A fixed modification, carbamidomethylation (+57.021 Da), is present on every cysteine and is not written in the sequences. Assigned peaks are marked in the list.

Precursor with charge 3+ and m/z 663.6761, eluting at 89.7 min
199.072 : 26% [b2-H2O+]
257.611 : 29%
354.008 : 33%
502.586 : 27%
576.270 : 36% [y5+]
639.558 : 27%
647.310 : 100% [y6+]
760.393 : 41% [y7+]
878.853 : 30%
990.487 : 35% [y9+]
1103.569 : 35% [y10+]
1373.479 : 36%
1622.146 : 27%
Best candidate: DTELLNTVIETIANTEGR 0.90
Elemental formula: C83H141N23O33; Monoisotopic mass: 1988.0062 Da; Share of listed intensity explained: 57%; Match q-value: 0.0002; From protein: Short chain dehydrogenase (ASPBRDRAFT_55797, A0A1L9UHH4); Order not shown by the fragments: D1-V8, E10-T11, N14-R18

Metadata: The biological source of the sample is Aspergillus brasiliensis CBS 101740. Conditions of this sample: strain: CBS 101740; material: conidia; treatment: pulsed light; dose: 1.24 J/cm2. Enzyme: trypsin. MS used: Q Exactive HF.